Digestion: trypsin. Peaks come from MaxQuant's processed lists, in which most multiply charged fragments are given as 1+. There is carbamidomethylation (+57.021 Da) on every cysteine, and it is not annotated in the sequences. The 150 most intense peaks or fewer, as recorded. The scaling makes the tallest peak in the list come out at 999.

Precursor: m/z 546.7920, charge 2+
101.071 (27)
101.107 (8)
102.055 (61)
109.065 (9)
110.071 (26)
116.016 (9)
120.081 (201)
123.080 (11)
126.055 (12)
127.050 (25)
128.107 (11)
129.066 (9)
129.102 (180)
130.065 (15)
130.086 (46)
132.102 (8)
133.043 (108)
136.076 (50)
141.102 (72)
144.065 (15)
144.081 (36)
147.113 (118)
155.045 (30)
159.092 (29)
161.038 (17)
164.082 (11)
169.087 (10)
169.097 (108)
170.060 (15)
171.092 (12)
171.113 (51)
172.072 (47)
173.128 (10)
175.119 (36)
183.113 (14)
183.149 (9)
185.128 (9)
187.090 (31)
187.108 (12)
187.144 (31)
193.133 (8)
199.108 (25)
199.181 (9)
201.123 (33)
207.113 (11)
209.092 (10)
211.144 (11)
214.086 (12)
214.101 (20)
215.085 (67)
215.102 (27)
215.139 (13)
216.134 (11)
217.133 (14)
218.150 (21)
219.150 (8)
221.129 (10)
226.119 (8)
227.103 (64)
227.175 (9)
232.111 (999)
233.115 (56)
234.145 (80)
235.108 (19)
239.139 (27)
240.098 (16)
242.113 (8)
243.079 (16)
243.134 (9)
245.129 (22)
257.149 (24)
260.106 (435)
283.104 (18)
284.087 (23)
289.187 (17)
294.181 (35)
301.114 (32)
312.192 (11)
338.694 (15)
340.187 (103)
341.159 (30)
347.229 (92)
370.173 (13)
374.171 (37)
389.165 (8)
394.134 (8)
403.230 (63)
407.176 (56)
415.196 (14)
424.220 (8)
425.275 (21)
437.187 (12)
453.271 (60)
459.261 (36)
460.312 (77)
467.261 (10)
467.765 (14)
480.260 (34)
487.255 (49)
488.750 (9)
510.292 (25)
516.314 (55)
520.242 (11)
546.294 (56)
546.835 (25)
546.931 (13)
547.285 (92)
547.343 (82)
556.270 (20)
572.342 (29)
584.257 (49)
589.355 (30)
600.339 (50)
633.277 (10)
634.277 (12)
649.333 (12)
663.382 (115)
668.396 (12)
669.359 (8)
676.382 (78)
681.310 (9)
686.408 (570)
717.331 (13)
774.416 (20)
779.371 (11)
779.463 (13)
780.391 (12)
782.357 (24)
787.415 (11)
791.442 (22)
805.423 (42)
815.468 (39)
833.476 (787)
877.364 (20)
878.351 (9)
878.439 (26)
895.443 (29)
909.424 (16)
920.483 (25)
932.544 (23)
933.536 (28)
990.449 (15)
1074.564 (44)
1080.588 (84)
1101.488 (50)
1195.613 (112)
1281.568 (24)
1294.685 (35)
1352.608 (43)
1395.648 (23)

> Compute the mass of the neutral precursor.
1091.569 Da, obtained as 2 × (m/z − 1.00728).

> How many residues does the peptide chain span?
Length: 9 residues.

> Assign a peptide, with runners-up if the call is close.
* CVFPEILSK (0.99)

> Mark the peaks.
- imm. K, 101.107
- imm. E, 102.055
- imm. F, 120.081
- y1-H2O, 129.102
- y1-NH3, 130.086
- a1, 133.043
- y1, 147.113
- internal LS-CO, 173.128
- internal LS-H2O, 183.113
- internal PE-CO, 199.108
- internal IL-CO, 199.181
- internal LS, 201.123
- internal PE-H2O, 209.092
- internal EI-CO, 215.139
- y2-H2O, 216.134
- internal FP-CO, 217.133
- internal PE, 227.103
- internal IL, 227.175
- a2, 232.111
- a2 M+1, 233.115
- y2, 234.145
- internal EI, 243.134
- internal FP, 245.129
- b2, 260.106
- internal PEI, 340.187
- y3, 347.229
- internal FPE, 374.171
- b3-H2O, 389.165
- b3, 407.176
- internal PEIL, 453.271
- y4, 460.312
- internal FPEI, 487.255
- y5, 589.355
- y6-H2O, 668.396
- y6, 686.408
- y7-H2O, 815.468
- y7, 833.476
- y8, 932.544

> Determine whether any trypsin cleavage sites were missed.
No.